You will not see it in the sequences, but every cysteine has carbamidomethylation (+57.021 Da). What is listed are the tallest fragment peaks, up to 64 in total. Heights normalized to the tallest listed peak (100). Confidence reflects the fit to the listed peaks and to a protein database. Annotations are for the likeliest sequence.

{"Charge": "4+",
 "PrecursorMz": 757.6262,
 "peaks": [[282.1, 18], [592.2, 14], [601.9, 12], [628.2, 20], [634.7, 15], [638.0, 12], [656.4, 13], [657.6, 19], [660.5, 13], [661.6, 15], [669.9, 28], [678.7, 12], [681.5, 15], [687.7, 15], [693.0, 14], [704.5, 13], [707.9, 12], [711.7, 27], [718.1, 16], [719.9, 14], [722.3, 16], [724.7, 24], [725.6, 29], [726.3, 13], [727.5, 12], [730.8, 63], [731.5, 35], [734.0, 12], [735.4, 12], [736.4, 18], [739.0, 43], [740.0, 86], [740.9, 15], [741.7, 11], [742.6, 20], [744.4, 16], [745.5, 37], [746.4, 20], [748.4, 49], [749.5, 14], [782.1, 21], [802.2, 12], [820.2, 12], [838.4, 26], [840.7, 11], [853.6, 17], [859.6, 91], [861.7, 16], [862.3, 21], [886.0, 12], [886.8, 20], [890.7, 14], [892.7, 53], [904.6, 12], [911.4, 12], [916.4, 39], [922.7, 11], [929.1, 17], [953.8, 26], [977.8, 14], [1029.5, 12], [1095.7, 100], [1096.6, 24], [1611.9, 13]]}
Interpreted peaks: b(3) 282.1, y(5) 592.2, b(14)^2+ 661.6, b(8) 725.6, y(20)^3+ 730.8, b(9) 838.4, y(23)^3+ 840.7, y(24)^3+ 859.6, y(25)^3+ 892.7, y(8) or b(18)^2+ 904.6, y(26)^3+ 916.4, y(20)^2+ 1095.7
What it could be: {"APIAVGDTLPDGTLSHFDSNDALQHVSIH": 0.90}
Mods: none; Elemental formula: C132H203N37O45; Calculated mass: 3026.4734 Da; Mass error: +0.8 ppm; Cleavages seen: 8 of 28; Observed mass: 3026.476 Da; Termini: one end was not made by the enzyme; Residues whose order the peaks leave open: A1-I3, D7-T8, P10-L14, S15-Q24, H25-H29

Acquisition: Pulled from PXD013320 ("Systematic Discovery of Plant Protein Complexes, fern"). Sampled organism(s): Ceratopteris richardii. Proteins were proteolysed with trypsin. The measurements were made on Orbitrap Fusion. Fragment tolerance: 0.5 m/z.